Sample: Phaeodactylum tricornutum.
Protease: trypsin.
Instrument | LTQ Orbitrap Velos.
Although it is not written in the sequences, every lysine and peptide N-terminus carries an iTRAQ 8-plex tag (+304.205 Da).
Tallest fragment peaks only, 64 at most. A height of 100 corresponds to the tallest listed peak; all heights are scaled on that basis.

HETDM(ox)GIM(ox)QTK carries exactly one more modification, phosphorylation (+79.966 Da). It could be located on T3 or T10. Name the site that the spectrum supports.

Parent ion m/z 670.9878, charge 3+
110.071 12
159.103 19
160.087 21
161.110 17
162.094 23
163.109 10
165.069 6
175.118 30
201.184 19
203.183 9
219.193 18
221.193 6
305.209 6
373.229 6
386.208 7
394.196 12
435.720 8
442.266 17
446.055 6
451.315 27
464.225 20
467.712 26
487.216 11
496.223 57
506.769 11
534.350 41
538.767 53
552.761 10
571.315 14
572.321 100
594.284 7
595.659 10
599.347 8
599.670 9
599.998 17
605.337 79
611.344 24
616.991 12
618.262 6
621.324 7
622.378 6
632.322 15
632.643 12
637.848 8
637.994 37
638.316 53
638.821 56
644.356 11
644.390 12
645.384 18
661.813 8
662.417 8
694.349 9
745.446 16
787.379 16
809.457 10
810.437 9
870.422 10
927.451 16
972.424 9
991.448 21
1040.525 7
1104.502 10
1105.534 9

b5++ at 467.712, b6++ at 496.223 and b6 at 991.448: consistent with T10, not with T3. Site = T10; peptide = HETDM(ox)GIM(ox)QT(ph)K.

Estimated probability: 0.99
Interpreted peaks: 496.223 = b6++; 638.316 = precursor-H3PO4+++; 534.350 = y2-H3PO4; 451.315 = y1; 467.712 = b5++; 991.448 = b6; 442.266 = b1; 787.379 = b4; 632.322 = y2; 571.315 = b2; 110.071 = imm(H); 394.196 = b4++; 644.356 = a3; 487.216 = b6-H2O++; 870.422 = b5-CH4SO; 1104.502 = b7; 552.761 = b7++; 809.457 = y4-H3PO4; 662.417 = y3-H3PO4; 621.324 = y8-H3PO4++; 1040.525 = b7-CH4SO; 305.209 = cleaved tag